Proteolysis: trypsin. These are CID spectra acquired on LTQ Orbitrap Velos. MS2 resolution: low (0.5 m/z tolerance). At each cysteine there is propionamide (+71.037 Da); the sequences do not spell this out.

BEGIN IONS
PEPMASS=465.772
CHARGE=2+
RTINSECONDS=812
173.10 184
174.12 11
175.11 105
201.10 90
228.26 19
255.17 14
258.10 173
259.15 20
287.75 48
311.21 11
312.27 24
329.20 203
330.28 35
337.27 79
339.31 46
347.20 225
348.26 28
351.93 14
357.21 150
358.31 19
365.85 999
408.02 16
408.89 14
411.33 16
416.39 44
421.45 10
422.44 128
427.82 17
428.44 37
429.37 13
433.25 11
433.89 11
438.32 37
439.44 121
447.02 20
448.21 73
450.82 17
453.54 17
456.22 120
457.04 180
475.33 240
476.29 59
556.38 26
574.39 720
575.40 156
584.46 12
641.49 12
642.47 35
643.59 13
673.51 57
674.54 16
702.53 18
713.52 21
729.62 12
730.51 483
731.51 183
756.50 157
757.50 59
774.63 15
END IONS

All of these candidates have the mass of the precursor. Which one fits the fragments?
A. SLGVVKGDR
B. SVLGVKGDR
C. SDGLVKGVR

A
b and y ion matches: 17 for A, 11 for B and 4 for C.

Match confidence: high, 99%
Fragment annotation: {"y7++": 365.85, "y5+": 574.39, "y7+": 730.51, "y4+": 475.33, "y3+": 347.20, "y3-H2O+ or a4+": 329.20, "a2+": 173.10, "y7+ M+1": 731.51, "p-H2O++": 457.04, "b3+": 258.10, "b8+": 756.50, "y5+ M+1": 575.40, "b4+": 357.21, "y8++": 422.44, "b5+": 456.22, "y1+": 175.11, "b2+": 201.10, "y6++": 337.27, "y4+ M+1": 476.29, "b8+ M+1": 757.50, "y6+": 673.51, "y5++": 287.75, "b4-H2O+": 339.31, "b5-H2O+": 438.32, "y7-NH3+": 713.52, "b4+ M+1": 358.31, "y6+ M+1": 674.54}